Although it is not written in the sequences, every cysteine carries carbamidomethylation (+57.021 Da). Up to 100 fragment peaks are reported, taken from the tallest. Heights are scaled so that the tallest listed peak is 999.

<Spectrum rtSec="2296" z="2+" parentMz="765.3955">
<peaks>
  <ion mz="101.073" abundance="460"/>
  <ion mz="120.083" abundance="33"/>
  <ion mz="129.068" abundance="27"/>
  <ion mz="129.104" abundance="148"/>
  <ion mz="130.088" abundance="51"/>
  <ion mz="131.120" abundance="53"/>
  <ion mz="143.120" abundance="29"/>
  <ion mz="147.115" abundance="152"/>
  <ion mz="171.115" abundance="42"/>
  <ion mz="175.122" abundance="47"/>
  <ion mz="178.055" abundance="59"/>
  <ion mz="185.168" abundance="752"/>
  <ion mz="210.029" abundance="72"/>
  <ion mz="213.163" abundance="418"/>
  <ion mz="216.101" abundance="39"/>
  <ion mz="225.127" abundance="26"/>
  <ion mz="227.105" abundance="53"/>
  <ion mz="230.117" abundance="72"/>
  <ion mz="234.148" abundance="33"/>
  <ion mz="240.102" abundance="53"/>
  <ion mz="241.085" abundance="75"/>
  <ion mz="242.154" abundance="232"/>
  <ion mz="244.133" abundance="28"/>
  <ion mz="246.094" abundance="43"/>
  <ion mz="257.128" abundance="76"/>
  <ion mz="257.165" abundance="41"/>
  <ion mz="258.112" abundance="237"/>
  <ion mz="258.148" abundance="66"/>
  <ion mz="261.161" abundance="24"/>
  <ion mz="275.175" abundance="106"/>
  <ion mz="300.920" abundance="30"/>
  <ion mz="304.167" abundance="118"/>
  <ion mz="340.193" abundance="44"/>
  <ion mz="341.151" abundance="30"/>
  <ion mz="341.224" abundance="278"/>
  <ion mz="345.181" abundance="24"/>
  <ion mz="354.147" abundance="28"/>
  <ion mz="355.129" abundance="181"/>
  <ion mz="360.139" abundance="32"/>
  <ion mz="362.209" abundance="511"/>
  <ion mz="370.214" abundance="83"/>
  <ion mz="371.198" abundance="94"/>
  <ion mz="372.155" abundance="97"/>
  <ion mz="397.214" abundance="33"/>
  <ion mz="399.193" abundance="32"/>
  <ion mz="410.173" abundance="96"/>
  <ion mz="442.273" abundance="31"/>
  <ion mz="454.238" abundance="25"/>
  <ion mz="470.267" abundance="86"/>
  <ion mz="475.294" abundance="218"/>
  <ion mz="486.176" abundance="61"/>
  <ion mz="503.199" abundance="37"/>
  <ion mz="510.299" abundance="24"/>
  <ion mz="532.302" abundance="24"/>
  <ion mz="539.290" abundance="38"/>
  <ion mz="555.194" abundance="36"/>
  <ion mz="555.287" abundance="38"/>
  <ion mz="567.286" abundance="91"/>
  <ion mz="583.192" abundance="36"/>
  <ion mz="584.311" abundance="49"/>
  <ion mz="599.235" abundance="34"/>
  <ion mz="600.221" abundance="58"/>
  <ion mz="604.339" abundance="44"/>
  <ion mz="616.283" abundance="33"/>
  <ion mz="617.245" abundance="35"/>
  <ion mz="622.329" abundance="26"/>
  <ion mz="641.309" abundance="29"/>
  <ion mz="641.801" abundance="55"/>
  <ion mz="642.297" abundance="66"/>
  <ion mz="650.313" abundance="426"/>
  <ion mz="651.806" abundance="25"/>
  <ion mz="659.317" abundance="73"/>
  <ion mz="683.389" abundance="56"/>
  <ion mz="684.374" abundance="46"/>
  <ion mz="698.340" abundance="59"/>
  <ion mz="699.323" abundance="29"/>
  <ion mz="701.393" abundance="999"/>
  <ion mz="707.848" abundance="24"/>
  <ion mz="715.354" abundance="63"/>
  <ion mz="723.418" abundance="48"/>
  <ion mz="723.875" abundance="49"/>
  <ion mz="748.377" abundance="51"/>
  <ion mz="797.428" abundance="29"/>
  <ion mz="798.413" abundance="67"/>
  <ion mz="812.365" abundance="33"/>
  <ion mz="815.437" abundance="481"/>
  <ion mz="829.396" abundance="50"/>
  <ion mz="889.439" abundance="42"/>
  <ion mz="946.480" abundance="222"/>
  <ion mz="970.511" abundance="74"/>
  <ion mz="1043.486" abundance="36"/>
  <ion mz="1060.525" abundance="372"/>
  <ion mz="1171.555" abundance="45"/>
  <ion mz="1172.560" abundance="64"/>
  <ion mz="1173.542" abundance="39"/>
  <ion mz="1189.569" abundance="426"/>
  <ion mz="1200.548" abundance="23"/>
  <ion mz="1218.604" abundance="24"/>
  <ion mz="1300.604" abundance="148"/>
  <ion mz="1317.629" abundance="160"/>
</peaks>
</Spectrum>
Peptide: VLQENMNPELSQK
Match confidence: 0.99
Alternative assignments: none close
PTMs: none; Formula: C64H108N18O23S; Theoretical neutral mass: 1528.7555 Da; Precursor error: +13.7 ppm; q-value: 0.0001; Species: Brochothrix thermosphacta; Order not shown by the fragments: V1-L2
Peak assignments: 701.393 y6+; 185.168 a2+; 362.209 y3+; 815.437 y7+; 101.073 Imm-Q; 650.313 y11-H2O++; 1189.569 y10+; 213.163 b2+; 1060.525 y9+; 341.224 b3+; 258.112 int(QE); 242.154 int(LQ); 946.480 y8+; 475.294 y4+; 1317.629 y11+; 147.115 y1+; 129.104 y1-H2O+; 1300.604 y11-NH3+; 275.175 y2+; 372.155 int(QEN); 371.198 int(LQE); 567.286 b5-NH3+; 470.267 b4+; 659.317 y11++; 230.117 int(QE-CO); 798.413 y7-NH3+; 258.148 y2-NH3+; 1172.560 y10-H2O+ isotope; 715.354 b6+; 683.389 y6-H2O+; 227.105 int(PE); 240.102 int(QE-H2O); 130.088 y1-NH3+; 829.396 b7+; 584.311 b5+; 1171.555 y10-H2O+; 604.339 y5+; 340.193 int(PEL); 246.094 int(NM); 257.165 y2-H2O+; 216.101 int(SQ); 555.287 int(PELSQ); 503.199 int(QENM); 812.365 b7-NH3+; 360.139 int(NMN); 442.273 a4+; 341.151 int(NPE); 797.428 y7-H2O+; 354.147 int(QEN-H2O); 454.238 int(NPEL); 345.181 y3-NH3+

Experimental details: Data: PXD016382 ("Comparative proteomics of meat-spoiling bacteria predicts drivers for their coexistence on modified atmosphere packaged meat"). Experimental condition: material: bacterial cells; medium: meat simulation medium; time: exponential growth phase. The proteins were cleaved with trypsin. The mass spectrometer used was Q Exactive HF-X, with HCD as the fragmentation method.